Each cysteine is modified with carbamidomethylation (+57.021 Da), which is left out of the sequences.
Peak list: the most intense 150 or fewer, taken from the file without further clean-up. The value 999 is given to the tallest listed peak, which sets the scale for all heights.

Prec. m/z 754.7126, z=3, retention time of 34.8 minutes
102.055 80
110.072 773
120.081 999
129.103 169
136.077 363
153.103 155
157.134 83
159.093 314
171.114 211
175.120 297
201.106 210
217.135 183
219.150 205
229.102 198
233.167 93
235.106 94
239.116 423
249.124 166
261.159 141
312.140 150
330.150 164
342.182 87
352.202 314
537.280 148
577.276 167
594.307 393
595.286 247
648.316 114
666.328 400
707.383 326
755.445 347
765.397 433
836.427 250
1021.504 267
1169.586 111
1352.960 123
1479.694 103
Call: THLQDAVPMTFGQELGSFGAR
Match probability: 99%
Calculated monoisotopic mass: 2261.0899 Da
Precursor error: +11.5 ppm
Explained intensity: 73%
Marked peaks:
| m/z | ion |
|---|---|
| 120.081 | immonium F |
| 110.072 | immonium H |
| 765.397 | b7+ |
| 239.116 | b2+ |
| 666.328 | b6+ |
| 594.307 | y6+ |
| 707.383 | y7+ |
| 352.202 | b3+ |
| 175.120 | y1+ |
| 1021.504 | y10+ |
| 836.427 | y8+ |
| 595.286 | b5+ |
| 171.114 | int AV |
| 201.106 | int PM-CO |
| 229.102 | int PM |
| 577.276 | b5-H2O+ |
| 249.124 | int TF |
| 330.150 | int PMT |
| 312.140 | int PMT-H2O |
| 537.280 | y5+ |
| 648.316 | b6-H2O+ |
| 1479.694 | y14-H2O+ |
| 102.055 | immonium E |

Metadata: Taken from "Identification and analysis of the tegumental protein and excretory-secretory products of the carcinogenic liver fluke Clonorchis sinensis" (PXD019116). Species listed for the study: Rattus norvegicus and Clonorchis sinensis. Conditions of this sample: time: adult stage. Protease used: trypsin. For these measurements the instrument was LTQ Orbitrap Elite.